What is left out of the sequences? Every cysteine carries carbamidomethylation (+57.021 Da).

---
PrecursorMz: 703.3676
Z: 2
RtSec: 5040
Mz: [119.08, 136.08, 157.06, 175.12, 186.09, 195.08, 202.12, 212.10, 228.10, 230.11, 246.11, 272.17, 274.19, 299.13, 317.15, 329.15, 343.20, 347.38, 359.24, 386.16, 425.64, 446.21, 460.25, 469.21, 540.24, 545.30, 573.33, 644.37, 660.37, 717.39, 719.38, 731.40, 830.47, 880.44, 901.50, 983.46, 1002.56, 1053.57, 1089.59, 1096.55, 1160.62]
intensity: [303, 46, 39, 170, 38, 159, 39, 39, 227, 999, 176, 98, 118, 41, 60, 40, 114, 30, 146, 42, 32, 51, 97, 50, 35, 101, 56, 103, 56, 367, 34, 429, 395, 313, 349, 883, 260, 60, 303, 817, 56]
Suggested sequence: SSAASTAVSVADAIR, probability 0.99
Modified residues: none
Monoisotopic mass: 1404.7209 Da
Error: -0.2 ppm
Intensity explained: 51%
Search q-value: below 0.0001
From protein: malate dehydrogenase (NADP(+)) (NADP-mdh, Q9FNS5)
Explained peaks: 157.06 is b2-H2O; 175.12 is y1; 212.10 is internal-SAA-H2O; 228.10 is b3-H2O; 230.11 is internal-SAA; 246.11 is b3; 299.13 is b4-H2O; 317.15 is b4; 359.24 is y3; 386.16 is b5-H2O; 545.30 is y5; 644.37 is y6; 731.40 is y7; 830.47 is y8; 901.50 is y9; 1002.56 is y10; 1089.59 is y11; 1160.62 is y12

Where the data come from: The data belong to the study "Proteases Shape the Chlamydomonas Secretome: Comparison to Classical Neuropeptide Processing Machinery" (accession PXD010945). The sample was sourced from Chlamydomonas reinhardtii. Proteins were digested with trypsin. For these measurements the instrument was Orbitrap Fusion.